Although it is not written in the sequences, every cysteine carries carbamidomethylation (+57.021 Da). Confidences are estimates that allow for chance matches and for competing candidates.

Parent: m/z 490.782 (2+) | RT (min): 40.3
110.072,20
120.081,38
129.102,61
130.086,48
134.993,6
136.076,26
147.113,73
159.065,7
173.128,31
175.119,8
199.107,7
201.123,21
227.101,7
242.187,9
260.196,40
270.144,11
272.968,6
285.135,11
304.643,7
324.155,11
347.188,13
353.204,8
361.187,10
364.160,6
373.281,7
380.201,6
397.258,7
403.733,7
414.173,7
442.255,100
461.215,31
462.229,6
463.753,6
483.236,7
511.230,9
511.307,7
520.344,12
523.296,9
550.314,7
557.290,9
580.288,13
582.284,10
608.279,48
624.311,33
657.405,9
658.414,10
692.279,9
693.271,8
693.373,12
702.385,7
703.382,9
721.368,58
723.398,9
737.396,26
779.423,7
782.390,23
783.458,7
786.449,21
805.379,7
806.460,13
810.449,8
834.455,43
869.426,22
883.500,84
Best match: PPEHFILK
Reliability: 99%
Matched intensity: 71% | Species: Homo sapiens | Stretches of unproven order: none
Explained peaks:
ion	m/z
imm H	110.072
imm F	120.081
y1-H2O	129.102
y1-NH3	130.086
y1	147.113
internal PE-CO	199.107
internal PE	227.101
y2-H2O	242.187
y2	260.196
internal HF	285.135
b5^2	304.643
b3	324.155
b6^2	361.187
internal PEH	364.160
y3	373.281
internal EHF	414.173
y7^2	442.255
b4	461.215
internal PEHF	511.230
y4	520.344
a5	580.288
b5	608.279
internal PEHFI	624.311
y5	657.405
a6	693.373
b6	721.368
internal PEHFIL	737.396
y6	786.449
b7	834.455
y7	883.500

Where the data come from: The sample was taken from Homo sapiens. MS/MS fragmentation: HCD.